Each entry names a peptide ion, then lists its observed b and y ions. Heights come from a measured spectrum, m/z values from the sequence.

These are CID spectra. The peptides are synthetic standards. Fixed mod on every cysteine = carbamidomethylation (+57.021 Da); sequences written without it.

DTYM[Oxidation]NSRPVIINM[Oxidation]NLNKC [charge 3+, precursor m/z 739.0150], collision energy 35
217.082 (2) b2
307.143 (18) y2
380.145 (3) b3
398.178 (3) y6(2+)
421.186 (28) y3
442.682 (4) b7(2+)
455.199 (14) y7(2+)
491.208 (6) b8(2+)
511.742 (12) y8(2+)
527.181 (14) b4
534.270 (11) y4
540.743 (29) b9(2+)
568.284 (11) y9(2+)
597.285 (42) b10(2+)
617.818 (7) y10(2+)
641.224 (13) b5
648.313 (25) y5
653.827 (65) b11(2+)
666.344 (51) y11(2+)
710.848 (46) b12(2+)
728.256 (44) b6
744.395 (2) y12(2+)
784.366 (31) b13(2+)
787.911 (35) y13(2+)
795.349 (19) y6
841.387 (21) b14(2+)
844.932 (54) y14(2+)
884.357 (35) b7
897.929 (79) b15(2+)
909.392 (60) y7
918.450 (44) y15(2+)
954.951 (63) b16(2+)
981.409 (1) b8
999.982 (36) y16(2+)
1018.998 (100) b17(2+)
1022.476 (32) y8
1050.505 (4) y17(2+)
1080.478 (20) b9
1135.560 (11) y9
1193.562 (26) b10
1306.646 (16) b11
1331.681 (4) y11
1420.689 (2) b12
1567.724 (1) b13

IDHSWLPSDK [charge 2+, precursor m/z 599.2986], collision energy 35
262.140 (2) y2
349.172 (3) y3
366.177 (11) b3
446.225 (45) y4
453.209 (8) b4
485.243 (100) y8(2+)
526.246 (2) b9(2+)
542.757 (20) y9(2+)
559.309 (21) y5
639.289 (10) b5
745.388 (22) y6
752.373 (33) b6
832.420 (32) y7
849.425 (1) b7
969.479 (5) y8
1051.484 (7) b9
1084.506 (1) y9

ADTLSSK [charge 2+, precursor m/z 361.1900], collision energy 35
147.113 (8) y1
187.071 (52) b2
217.634 (1) y4(2+)
234.145 (5) y2
268.158 (4) y5(2+)
288.119 (12) b3
321.177 (40) y3
325.671 (1) y6(2+)
401.203 (6) b4
434.261 (20) y4
488.235 (2) b5
535.309 (100) y5
575.267 (1) b6
650.336 (8) y6

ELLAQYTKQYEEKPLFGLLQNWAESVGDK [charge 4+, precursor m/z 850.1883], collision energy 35
262.140 (1) y2
319.161 (8) y3
356.218 (3) b3
418.230 (5) y4
427.255 (1) b4
446.214 (2) y8(2+)
474.263 (2) b8(2+)
503.235 (4) y9(2+)
505.262 (15) y5
538.293 (2) b9(2+)
542.279 (2) b13(3+)
555.314 (1) b5
567.265 (9) y10(2+)
612.324 (2) b15(3+)
619.824 (2) b10(2+)
623.807 (6) y11(2+)
634.304 (21) y6
661.347 (1) b16(3+)
677.690 (1) y18(3+)
680.349 (5) y12(2+)
684.346 (6) b11(2+)
705.341 (49) y7
708.859 (10) y13(2+)
718.377 (19) b6
720.704 (2) y19(3+)
748.867 (6) b12(2+)
755.744 (24) b19(3+)
775.058 (2) y20(3+)
782.394 (5) y14(2+)
798.430 (10) b20(3+)
812.914 (15) b13(2+)
817.745 (13) y21(3+)
819.425 (7) b7
836.444 (16) b21(3+)
838.936 (5) y15(2+)
860.443 (2) y22(3+)
861.441 (2) b14(2+)
887.462 (4) y16(2+)
891.421 (24) y8
894.125 (5) y23(3+)
898.471 (100) b22(3+)
917.983 (10) b15(2+)
922.150 (14) b23(3+)
947.520 (6) b8
948.480 (4) y24(3+)
951.510 (2) y17(2+)
965.164 (22) b24(3+)
991.517 (17) b16(2+)
994.175 (12) b25(3+)
1005.464 (40) y9
1014.845 (4) y26(3+)
1016.031 (7) y18(2+)
1020.028 (29) b17(2+)
1027.197 (11) b26(3+)
1046.204 (24) b27(3+)
1052.540 (5) y27(3+)
1075.578 (4) b9
1076.570 (96) b18(2+)
1080.552 (5) y19(2+)
1084.547 (8) b28(3+)
1090.234 (4) y28(3+)
1133.522 (59) y10
1162.084 (4) y20(2+)
1197.141 (19) b20(2+)
1226.113 (2) y21(2+)
1238.642 (5) b10
1246.606 (2) y11
1254.163 (24) b21(2+)
1367.684 (4) b11
1496.727 (6) b12

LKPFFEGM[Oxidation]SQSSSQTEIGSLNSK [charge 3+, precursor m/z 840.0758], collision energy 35
242.186 (5) b2
303.166 (2) y6(2+)
348.188 (12) y3
424.230 (1) y8(2+)
461.272 (9) y4
474.753 (3) y9(2+)
486.307 (2) b4
527.257 (2) b9(2+)
538.783 (2) y10(2+)
548.304 (30) y5
582.299 (4) y11(2+)
591.287 (3) b10(2+)
605.325 (100) y6
625.815 (6) y12(2+)
633.376 (7) b5
634.803 (3) b11(2+)
669.331 (8) y13(2+)
678.319 (7) b12(2+)
718.409 (72) y7
721.835 (12) b13(2+)
733.360 (2) y14(2+)
762.419 (9) b6
776.876 (7) y15(2+)
785.864 (23) b14(2+)
819.440 (16) b7
847.452 (23) y8
878.905 (8) y17(2+)
900.909 (31) b16(2+)
943.426 (12) y18(2+)
948.500 (79) y9
957.451 (34) b17(2+)
966.475 (7) b8
985.962 (9) b18(2+)
1016.960 (6) y19(2+)
1029.478 (6) b19(2+)
1053.507 (7) b9
1076.558 (14) y10
1086.020 (2) b20(2+)
1090.494 (2) y20(2+)
1139.021 (88) y21(2+)
1143.041 (9) b21(2+)
1163.590 (19) y11
1181.566 (7) b10
1186.557 (5) b22(2+)
1250.622 (10) y12
1268.598 (7) b11
1337.654 (9) y13
1355.630 (5) b12
1442.662 (5) b13
1570.721 (1) b14

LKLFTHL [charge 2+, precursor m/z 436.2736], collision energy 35
132.102 (5) y1
242.186 (30) b2
269.161 (6) y2
355.270 (8) b3
370.208 (65) y3
379.732 (54) y6(2+)
502.339 (3) b4
517.277 (21) y4
603.386 (1) b5
630.361 (100) y5
740.445 (14) b6
758.456 (6) y6

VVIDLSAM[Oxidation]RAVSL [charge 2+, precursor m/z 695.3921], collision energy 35
219.134 (13) y2
318.202 (4) y3
427.255 (3) b4
501.276 (16) b9(2+)
536.795 (77) b10(2+)
540.339 (3) b5
545.341 (4) y5
586.329 (100) b11(2+)
596.324 (5) y11(2+)
627.371 (4) b6
629.845 (49) b12(2+)
645.858 (2) y12(2+)
763.413 (3) y7
845.444 (3) b8
850.445 (6) y8
963.529 (2) y9
1001.545 (4) b9
1072.582 (27) b10
1078.556 (3) y10
1171.650 (61) b11
1191.640 (2) y11

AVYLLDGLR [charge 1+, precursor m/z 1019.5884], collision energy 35
334.176 (6) b3
345.224 (100) y3
447.260 (9) b4
460.251 (4) y4
560.344 (3) b5
573.336 (3) y5
675.371 (5) b6
686.420 (4) y6
732.393 (8) b7
845.477 (4) b8
849.483 (5) y7
948.551 (1) y8

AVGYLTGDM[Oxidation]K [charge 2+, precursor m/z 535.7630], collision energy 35
171.113 (11) b2
228.134 (6) b3
294.148 (11) y2
391.198 (19) b4
409.175 (7) y3
422.199 (1) y7(2+)
450.710 (22) y8(2+)
466.197 (32) y4
500.244 (8) y9(2+)
504.282 (47) b5
567.244 (53) y5
605.329 (15) b6
662.351 (7) b7
680.328 (56) y6
777.378 (9) b8
843.392 (11) y7
900.413 (100) y8
924.413 (5) b9

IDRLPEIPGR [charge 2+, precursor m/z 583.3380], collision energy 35
175.119 (2) y1
229.118 (2) b2
329.193 (7) y3
385.219 (9) b3
442.277 (30) y4
469.283 (100) y8(2+)
496.282 (4) b9(2+)
498.303 (5) b4
526.796 (2) y9(2+)
668.373 (22) y6
724.399 (32) b6
781.457 (16) y7
837.483 (15) b7
937.558 (1) y8
991.557 (5) b9

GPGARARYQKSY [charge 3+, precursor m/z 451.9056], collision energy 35
155.081 (2) b2
182.081 (18) y1
269.113 (15) y2
333.693 (4) b7(2+)
415.225 (1) b8(2+)
479.254 (8) b9(2+)
510.278 (2) b6
543.302 (100) b10(2+)
571.807 (3) y9(2+)
586.818 (27) b11(2+)
600.318 (12) y10(2+)

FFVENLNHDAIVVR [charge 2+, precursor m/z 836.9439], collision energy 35
274.187 (9) y2
295.144 (16) b2
373.256 (26) y3
394.213 (5) b3
405.235 (13) y7(2+)
462.257 (4) y8(2+)
486.340 (16) y4
501.246 (2) b8(2+)
518.799 (10) y9(2+)
523.255 (9) b4
557.377 (57) y5
558.759 (7) b9(2+)
575.820 (31) y10(2+)
594.278 (8) b10(2+)
637.298 (11) b5
640.341 (39) y11(2+)
650.820 (8) b11(2+)
672.404 (60) y6
689.875 (90) y12(2+)
700.354 (10) b12(2+)
750.382 (19) b6
763.410 (42) y13(2+)
809.463 (75) y7
864.425 (9) b7
923.506 (100) y8
1001.484 (18) b8
1036.590 (48) y9
1116.511 (38) b9
1150.633 (49) y10
1187.548 (16) b10
1279.675 (27) y11
1300.632 (29) b11
1378.744 (12) y12
1399.700 (15) b12
1498.769 (27) b13
1525.812 (12) y13

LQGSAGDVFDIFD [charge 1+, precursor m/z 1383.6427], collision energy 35
457.241 (2) b5
514.262 (1) b6
629.289 (13) b7
656.293 (3) y5
728.357 (15) b8
755.361 (2) y6
875.426 (17) b9
927.409 (8) y8
990.453 (48) b10
998.447 (9) y9
1085.479 (94) y10
1103.537 (100) b11
1142.500 (44) y11
1250.605 (61) b12
1270.559 (5) y12

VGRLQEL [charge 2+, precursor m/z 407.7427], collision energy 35
132.102 (18) y1
157.097 (2) b2
261.145 (13) y2
277.674 (6) b5(2+)
313.198 (10) b3
342.195 (92) b6(2+)
358.208 (7) y6(2+)
389.203 (5) y3
426.282 (12) b4
502.287 (3) y4
554.341 (100) b5
658.388 (5) y5
683.383 (65) b6
715.410 (17) y6